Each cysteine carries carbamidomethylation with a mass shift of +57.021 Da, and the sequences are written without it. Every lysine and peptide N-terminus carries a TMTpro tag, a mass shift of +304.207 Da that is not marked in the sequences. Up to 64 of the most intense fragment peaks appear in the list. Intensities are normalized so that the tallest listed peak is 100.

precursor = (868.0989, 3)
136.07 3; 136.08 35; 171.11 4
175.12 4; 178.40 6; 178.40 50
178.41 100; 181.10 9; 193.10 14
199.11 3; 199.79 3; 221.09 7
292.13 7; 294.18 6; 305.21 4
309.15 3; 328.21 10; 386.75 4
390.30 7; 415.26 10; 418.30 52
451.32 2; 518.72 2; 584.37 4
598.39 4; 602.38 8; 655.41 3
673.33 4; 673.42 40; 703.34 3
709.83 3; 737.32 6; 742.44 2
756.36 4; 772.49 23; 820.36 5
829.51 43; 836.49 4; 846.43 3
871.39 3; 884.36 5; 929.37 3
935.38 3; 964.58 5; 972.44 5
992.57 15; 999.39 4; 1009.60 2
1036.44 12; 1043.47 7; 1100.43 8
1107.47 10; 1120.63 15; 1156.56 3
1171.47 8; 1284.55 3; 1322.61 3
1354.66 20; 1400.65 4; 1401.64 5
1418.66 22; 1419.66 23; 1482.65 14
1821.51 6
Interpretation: IPSAVGYQPTLATDM[+15.9949]GTM[+15.9949]QER
Posterior probability: 99%
Mods: oxidation on M15 and oxidation on M18 | Chemical formula: C104[13C]7H181N27[15N]2O38S2 | Explained intensity: 60% | Protein's organism: Homo sapiens | Order taken from the database: P2-S3, P9-T10, G16-E20
Peak annotations: Y immonium 136.08, int. AV 171.11, y1 175.12, int. PT-H2O 181.10, int. GY-CO 193.10, int. PT 199.11, int. GY 221.09, int. YQ 292.13, intact tag 305.21, a1 390.30, b1 418.30, b3-H2O 584.37, b3 602.38, b4-H2O 655.41, y6-CH4SO 673.33, b4 673.42, y6 737.32, b5 772.49, y7-CH4SO 820.36, b6 829.51, y7 884.36, y8-CH4SO 935.38, a7 964.58, b7 992.57, y8 999.39, y9-CH4SO 1036.44, y9 1100.43, y10-CH4SO 1107.47, b8 1120.63, y10 1171.47, y11 1284.55, y13-CH4SO 1418.66, y13-CH4SO isotope 1419.66, y13 1482.65

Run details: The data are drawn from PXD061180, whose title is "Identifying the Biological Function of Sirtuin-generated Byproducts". Sample species: Homo sapiens. Cleavage enzyme: trypsin. Run on Orbitrap Fusion Lumos, fragmented with HCD.